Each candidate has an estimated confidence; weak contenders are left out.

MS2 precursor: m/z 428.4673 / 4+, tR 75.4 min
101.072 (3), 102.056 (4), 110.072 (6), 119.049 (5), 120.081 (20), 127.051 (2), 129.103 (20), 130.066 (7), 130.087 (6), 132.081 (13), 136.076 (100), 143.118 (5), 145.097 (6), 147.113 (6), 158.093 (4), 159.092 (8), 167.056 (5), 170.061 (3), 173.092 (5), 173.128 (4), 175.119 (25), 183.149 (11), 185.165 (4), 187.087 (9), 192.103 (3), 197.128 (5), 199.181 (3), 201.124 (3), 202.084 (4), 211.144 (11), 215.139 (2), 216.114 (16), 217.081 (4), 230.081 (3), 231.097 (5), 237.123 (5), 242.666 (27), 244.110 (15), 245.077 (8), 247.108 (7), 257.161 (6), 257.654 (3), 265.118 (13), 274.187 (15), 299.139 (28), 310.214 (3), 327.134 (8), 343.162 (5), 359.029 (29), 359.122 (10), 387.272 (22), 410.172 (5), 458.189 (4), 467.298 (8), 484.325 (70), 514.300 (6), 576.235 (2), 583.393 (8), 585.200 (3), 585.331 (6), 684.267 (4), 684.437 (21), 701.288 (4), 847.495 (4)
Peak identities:
- E immonium, 102.056
- Y immonium, 136.076
- y(1)-NH3, 158.093
- W immonium, 159.092
- internal TV-CO, 173.128
- y(1), 175.119
- internal PL-CO, 183.149
- internal VP, 197.128
- internal TV, 201.124
- internal PL, 211.144
- a(2), 216.114
- internal DE-CO, 217.081
- internal YT-CO, 237.123
- y(4)(2+), 242.666
- b(2), 244.110
- internal DE, 245.077
- internal YT-H2O, 247.108
- y(2)-NH3, 257.161
- internal YT, 265.118
- y(2), 274.187
- internal YY-CO, 299.139
- internal VPL, 310.214
- internal YY, 327.134
- internal ENV, 343.162
- internal DEN, 359.122
- y(3), 387.272
- internal DENV, 458.189
- y(4)-NH3, 467.298
- y(4), 484.325
- y(5), 583.393
- b(5)-NH3, 585.200
- b(6)-NH3, 684.267
- y(6), 684.437
- b(6), 701.288
- y(7), 847.495
Rank 1: GWDENVYYTVPLVR
Est. probability: 0.99
Mods: none; Mass error: -0.7 ppm; Backbone bonds with an ion: 9 of 13; Taxon: Homo sapiens; Order not shown by the fragments: G1-W2, D3-V6

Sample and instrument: Origin (species): Homo sapiens. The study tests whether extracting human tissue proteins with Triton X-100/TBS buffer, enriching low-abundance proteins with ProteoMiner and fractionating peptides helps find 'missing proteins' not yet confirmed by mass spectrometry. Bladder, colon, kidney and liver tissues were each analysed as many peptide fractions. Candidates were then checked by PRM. Sample details: material: liver tissue; method: LC-MS/MS, Q Exactive HF. Proteins were subjected to digestion with trypsin. Fragmentation used: HCD.